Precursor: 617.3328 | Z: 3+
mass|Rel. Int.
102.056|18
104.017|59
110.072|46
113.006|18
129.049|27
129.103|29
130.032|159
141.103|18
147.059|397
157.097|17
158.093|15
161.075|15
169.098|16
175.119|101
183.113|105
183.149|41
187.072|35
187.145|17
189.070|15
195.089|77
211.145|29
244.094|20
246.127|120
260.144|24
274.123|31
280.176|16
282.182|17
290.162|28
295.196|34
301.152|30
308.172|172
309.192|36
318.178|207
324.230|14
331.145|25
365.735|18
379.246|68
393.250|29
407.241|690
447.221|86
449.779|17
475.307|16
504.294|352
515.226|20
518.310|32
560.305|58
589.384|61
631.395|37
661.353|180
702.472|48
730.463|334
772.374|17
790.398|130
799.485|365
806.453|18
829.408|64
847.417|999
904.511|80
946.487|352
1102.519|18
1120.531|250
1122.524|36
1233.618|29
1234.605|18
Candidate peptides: {"NVELPM[Oxidation]IYSGIGKKER": "low, 60%"}
Precursor neutral mass: 1848.977 Da
Peak annotations:
mz,ion
730.463,y6
1120.531,b10
175.119,y1
309.192,y5^2+
1233.618,b11
102.056,imm. E
365.735,y6^2+
1102.519,b10-H2O
158.093,y1-NH3

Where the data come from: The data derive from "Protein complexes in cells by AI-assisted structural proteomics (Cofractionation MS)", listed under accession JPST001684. Origin (species): Bacillus subtilis subsp. subtilis str. 168. The protein sample was treated with trypsin for digestion. The spectra were recorded on Q Exactive.